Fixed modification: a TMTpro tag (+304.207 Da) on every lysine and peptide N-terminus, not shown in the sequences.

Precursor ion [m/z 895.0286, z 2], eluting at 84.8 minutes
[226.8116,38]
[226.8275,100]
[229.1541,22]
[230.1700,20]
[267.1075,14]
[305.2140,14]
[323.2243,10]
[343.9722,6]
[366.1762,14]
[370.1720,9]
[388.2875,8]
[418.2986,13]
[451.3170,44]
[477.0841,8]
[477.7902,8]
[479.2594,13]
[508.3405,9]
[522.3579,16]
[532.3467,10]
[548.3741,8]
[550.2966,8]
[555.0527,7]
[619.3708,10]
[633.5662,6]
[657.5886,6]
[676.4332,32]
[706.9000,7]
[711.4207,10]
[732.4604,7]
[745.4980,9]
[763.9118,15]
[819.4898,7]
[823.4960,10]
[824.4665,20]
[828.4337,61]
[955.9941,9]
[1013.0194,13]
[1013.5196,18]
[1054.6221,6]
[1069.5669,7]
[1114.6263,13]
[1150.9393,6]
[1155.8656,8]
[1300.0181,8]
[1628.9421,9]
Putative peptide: NISLSFFPGAK
Reliability: high
Also possible: none close
Mods: only the fixed ones; Elemental formula: C72[13C]14H135N15[15N]4O21; Mass error: -0.3 ppm; Observed mass: 1788.043 Da; Residues whose order the peaks leave open: N1-I2, P8-G9
Identified fragments: 451.32 is y(1); 676.43 is y(4); 522.36 is y(2); 305.21 is tag ion; 823.50 is y(5); 532.35 is b(2); 619.37 is b(3); 819.49 is b(5); 732.46 is b(4)

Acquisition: The sample was digested using trypsin. Measured on Orbitrap Fusion Lumos.